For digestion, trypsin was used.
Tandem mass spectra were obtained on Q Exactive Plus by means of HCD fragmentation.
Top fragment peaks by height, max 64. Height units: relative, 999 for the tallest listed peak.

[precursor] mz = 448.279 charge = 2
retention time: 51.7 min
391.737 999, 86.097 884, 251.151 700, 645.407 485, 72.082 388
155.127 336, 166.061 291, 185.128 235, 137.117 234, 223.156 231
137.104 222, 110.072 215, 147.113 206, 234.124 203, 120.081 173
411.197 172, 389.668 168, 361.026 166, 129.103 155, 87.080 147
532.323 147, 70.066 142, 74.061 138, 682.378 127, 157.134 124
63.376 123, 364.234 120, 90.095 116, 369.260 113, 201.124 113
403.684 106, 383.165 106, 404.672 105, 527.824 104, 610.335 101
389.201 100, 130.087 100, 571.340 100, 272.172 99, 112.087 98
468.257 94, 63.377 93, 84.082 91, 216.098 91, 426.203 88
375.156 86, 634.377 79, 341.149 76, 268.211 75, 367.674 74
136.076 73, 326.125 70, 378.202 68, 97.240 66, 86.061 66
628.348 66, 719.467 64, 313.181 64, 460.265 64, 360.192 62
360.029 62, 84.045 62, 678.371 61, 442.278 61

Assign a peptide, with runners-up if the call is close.
LHIYTLK(+8.01)
Confidence: near certain, 99%

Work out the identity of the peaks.
y1 at 155.127, y2 at 268.211, y3 at 369.260, y4 at 532.323, y5 at 645.407, y6 2+ at 391.737, b2 at 251.151, b3 at 364.234, b5 at 628.348, y1-H2O at 137.117, b5-H2O at 610.335, a2 at 223.156, internal-IYT-H2O at 360.192, internal-IYT at 378.202, imm. T at 74.061, imm. L/I at 86.097, imm. H at 110.072, imm. Y at 136.076

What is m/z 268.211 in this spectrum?
m/z 268.211 is y2: the last 2 residues (LK), charge 1+.

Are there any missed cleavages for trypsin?
There are none.